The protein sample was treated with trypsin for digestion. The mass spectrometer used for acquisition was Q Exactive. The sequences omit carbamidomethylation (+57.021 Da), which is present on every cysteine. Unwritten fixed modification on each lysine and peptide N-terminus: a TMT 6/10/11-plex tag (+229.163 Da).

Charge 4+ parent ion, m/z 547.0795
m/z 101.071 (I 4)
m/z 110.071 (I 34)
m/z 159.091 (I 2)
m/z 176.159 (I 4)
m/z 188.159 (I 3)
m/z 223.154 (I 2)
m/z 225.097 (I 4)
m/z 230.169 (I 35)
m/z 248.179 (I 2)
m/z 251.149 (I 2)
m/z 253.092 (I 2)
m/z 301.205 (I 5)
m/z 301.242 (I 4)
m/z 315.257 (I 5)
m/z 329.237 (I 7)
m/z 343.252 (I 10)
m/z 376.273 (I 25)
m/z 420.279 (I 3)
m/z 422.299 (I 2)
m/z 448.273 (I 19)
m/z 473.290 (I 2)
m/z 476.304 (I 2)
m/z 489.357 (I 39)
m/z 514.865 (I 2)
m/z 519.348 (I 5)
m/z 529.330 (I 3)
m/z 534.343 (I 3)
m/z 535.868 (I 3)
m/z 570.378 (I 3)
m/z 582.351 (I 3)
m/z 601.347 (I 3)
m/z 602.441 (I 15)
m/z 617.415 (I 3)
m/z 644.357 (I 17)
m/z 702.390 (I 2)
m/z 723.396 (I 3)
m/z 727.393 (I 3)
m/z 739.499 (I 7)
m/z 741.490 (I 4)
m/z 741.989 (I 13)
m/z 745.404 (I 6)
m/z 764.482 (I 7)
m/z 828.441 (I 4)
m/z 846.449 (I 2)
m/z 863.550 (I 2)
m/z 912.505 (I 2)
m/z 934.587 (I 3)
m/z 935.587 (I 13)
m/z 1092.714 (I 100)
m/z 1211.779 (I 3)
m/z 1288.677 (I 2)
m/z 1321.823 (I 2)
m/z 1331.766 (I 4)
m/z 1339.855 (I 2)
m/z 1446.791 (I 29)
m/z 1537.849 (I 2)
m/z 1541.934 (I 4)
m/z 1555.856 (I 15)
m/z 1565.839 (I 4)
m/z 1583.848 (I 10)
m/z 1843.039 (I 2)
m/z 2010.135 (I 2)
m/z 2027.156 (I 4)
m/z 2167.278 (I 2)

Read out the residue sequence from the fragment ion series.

Since the precursor at m/z 547.0795 has charge 4+, its neutral mass is 2184.289 Da.

From a start of water plus a proton (19.018), the y ions read from the C-terminal end:
y1 376.273: +357.255 = K(+229.16)
y2 489.357: +113.084 = L/I
y3 602.441: +113.084 = L/I
y4 739.499: +137.058 = H
y6 1211.779: +472.280 = a gap, perhaps D + K(+229.16)
y? 1541.934: +330.155 = a gap, not read here
y? 1843.039: +301.105 = a gap, perhaps D + W
Delta mass, final y ion to intact peptide (MH+): 342.26 = L/I with the terminal +229.16

b-ion ladder, read starting at the N-terminus, from a single proton (1.007):
b1 343.252: +342.245 = L/I with the terminal +229.16
b2 529.330: +186.078 = W
b3 644.357: +115.027 = D
b4 745.404: +101.047 = T
b5 846.449: +101.045 = T
b7 1331.766: +485.317 = a gap, perhaps K(+229.16) + Q
b8 1446.791: +115.025 = D
b9 1583.848: +137.057 = H
Going from the last b ion to the whole peptide (MH+ minus water): 583.44 = a gap, not read here

The complement of y 1211.779 lies 128.08 from b 846.449: Q
The complement of y 1211.779 lies 357.24 from b 1331.766: K(+229.16)

The peptide that matches is IWDTTQKDHLLK, with a calculated mass of 2184.288 Da. The mass differences alone cannot distinguish L from I.

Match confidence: confident, 99%
Marked peaks: 101.071: imm. Q, 110.071: imm. H, 159.091: imm. W, 223.154: int HL-CO, 225.097: int DH-CO, 230.169: tag ion, 251.149: int HL, 253.092: int DH, 315.257: a1, 343.252: b1, 376.273: y1, 473.290: int KD, 489.357: y2, 529.330: b2, 601.347: int QKD, 602.441: y3, 644.357: b3, 702.390: int TQKD, 727.393: b4-H2O, 739.499: y4, 745.404: b4, 828.441: b5-H2O, 846.449: b5, 1211.779: y6, 1321.823: y7-H2O, 1331.766: b7, 1446.791: b8, 1541.934: y9, 1555.856: a9, 1565.839: b9-H2O, 1583.848: b9, 1843.039: y11